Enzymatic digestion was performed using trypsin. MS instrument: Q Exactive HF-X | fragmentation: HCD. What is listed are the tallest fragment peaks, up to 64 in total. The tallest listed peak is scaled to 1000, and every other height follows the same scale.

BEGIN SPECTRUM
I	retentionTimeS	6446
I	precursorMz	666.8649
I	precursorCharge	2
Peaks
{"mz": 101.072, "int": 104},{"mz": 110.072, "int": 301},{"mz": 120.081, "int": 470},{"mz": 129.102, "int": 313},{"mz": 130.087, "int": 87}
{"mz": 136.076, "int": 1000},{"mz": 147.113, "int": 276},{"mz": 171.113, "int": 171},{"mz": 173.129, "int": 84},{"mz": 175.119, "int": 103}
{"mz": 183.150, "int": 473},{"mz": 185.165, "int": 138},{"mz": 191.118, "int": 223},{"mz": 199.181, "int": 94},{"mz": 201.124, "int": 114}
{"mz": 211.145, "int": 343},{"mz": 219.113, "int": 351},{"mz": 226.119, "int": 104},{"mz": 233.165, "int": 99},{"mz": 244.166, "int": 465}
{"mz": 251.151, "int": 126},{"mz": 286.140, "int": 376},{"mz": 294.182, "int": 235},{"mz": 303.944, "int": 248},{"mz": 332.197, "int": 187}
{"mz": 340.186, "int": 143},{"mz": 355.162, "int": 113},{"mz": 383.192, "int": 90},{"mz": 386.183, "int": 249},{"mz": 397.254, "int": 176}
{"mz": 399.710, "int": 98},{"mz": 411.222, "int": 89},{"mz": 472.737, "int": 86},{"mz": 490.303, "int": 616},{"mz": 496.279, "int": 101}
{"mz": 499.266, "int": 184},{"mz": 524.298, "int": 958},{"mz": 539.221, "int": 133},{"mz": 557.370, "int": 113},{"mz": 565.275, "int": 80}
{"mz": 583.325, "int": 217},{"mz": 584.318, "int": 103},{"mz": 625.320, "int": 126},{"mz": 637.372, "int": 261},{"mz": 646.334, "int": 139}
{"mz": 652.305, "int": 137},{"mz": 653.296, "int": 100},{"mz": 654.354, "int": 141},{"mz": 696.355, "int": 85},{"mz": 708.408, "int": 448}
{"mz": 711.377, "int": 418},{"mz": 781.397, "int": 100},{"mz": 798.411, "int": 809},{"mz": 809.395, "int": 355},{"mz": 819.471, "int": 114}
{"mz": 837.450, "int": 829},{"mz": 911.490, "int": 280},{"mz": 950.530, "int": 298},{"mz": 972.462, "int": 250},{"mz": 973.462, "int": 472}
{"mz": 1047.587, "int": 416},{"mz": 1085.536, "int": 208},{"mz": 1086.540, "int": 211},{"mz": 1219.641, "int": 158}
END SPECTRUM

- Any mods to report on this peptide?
  No, none.

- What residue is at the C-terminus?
  That is lysine (K).

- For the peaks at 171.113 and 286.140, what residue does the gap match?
  It works out to 115.027, which fits aspartate (D) (residue mass 115.027).

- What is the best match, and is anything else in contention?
    LGDPLEAFPVFK (prob. 99%)

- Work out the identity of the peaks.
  {"120.081": "imm F", "129.102": "y1-H2O", "130.087": "y1-NH3", "147.113": "y1", "171.113": "b2", "286.140": "b3", "294.182": "y2", "340.186": "int. PLE", "383.192": "b4", "411.222": "int. PLEA", "490.303": "y4", "496.279": "b5", "524.298": "y9²⁺", "625.320": "b6", "637.372": "y5", "696.355": "b7", "708.408": "y6", "837.450": "y7", "950.530": "y8", "1047.587": "y9", "1219.641": "y11"}

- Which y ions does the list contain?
  y1, y2, y4, y5, y6, y7, y8, y9 and y11.

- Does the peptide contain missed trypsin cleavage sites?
  There are none.